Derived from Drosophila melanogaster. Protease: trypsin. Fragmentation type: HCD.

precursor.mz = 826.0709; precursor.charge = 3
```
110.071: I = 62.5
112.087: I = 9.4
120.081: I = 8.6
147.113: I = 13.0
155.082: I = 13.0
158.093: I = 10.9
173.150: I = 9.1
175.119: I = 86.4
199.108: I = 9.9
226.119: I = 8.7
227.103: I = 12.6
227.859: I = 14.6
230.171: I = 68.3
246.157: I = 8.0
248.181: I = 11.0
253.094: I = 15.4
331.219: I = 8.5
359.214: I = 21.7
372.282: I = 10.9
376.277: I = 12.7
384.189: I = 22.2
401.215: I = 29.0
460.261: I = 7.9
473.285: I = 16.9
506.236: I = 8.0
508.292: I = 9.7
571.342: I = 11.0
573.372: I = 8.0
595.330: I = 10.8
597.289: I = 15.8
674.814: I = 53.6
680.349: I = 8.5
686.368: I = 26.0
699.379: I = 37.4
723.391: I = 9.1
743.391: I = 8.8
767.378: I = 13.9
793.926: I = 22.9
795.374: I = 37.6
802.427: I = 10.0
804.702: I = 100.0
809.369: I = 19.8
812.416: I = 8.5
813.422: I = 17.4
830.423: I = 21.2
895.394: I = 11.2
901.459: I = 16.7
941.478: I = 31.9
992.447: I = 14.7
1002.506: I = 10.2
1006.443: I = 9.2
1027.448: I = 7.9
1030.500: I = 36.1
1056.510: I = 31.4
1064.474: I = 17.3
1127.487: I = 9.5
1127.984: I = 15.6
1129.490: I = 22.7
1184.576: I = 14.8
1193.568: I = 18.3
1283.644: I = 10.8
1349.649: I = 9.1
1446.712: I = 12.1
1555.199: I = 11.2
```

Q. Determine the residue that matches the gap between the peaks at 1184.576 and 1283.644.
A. Gap of 99.068 observed, consistent with residue mass 99.068 for valine (V).

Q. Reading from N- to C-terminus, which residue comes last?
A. The residue is arginine (R).

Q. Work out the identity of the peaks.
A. y1 at 175.119; y4 at 473.285; y6 at 699.379; y7 at 813.422; y8 at 941.478; y9 at 1056.510; y10 at 1193.568; y10++ at 597.289; y12 at 1349.649; y13 at 1446.712; b5 at 571.342; b6 at 686.368; b7 at 743.391; b8 at 830.423; b9 at 901.459; b10 at 1030.500; b12 at 1184.576; b13 at 1283.644; y1-NH3 at 158.093; b8-H2O at 812.416; a2 at 372.282; a8 at 802.427; a10 at 1002.506; int. PG at 155.082; int. EP-CO at 199.108; int. EP at 227.103; int. HD at 253.094; int. PGVHD at 506.236; immonium H at 110.071; immonium R-NH3 at 112.087; whole tag at 230.171

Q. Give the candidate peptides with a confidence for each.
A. {"[TMT6plex]-GLGGGDGSAEPGVHDQNPEGLQR": "confident"}

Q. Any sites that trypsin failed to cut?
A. Zero.

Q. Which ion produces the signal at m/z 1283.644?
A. That peak, m/z 1283.644, is b13: the first 13 residues (GLGGGDGSAEPGV), charge 1+.

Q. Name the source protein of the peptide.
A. Y-box protein (yps, O46173), residues 243 to 265.